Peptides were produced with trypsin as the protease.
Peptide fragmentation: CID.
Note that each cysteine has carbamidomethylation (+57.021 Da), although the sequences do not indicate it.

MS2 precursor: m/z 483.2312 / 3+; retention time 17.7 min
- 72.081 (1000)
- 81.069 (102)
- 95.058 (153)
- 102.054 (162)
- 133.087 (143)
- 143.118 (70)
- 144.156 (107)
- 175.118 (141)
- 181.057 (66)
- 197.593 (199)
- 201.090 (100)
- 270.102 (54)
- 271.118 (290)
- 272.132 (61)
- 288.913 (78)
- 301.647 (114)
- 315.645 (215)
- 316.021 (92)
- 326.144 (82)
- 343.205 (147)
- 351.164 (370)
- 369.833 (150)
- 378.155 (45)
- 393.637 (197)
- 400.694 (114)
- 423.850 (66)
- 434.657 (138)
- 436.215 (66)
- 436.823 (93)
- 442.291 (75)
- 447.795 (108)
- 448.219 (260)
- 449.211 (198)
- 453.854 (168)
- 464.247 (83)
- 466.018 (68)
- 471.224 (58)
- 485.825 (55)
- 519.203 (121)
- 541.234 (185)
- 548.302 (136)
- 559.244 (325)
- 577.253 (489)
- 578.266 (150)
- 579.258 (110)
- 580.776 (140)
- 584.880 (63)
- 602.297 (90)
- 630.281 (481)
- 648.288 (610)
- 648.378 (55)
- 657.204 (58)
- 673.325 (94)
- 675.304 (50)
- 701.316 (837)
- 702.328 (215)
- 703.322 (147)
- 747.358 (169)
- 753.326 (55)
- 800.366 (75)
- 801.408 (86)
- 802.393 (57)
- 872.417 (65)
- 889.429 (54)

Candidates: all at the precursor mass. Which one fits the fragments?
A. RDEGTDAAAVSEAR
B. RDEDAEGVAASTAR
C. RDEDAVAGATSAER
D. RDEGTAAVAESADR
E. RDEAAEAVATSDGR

It's D: RDEGTAAVAESADR.

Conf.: confident
What each peak is: 72.08: V immonium | 701.32: b(7) | 648.29: y(6) | 577.25: y(5) | 630.28: b(6) | 351.16: b(7)(2+) | 559.24: b(5) | 271.12: b(5)-H2O(2+) | 448.22: y(4) | 315.65: b(6)(2+) | 541.23: b(5)-H2O | 747.36: y(7) | 102.05: E immonium | 175.12: y(1) | 400.69: b(8)(2+) | 201.09: b(3)(2+) | 673.33: a(7) | 436.22: b(9)(2+) | 872.42: y(9)-NH3 | 272.13: b(2) | 889.43: y(9)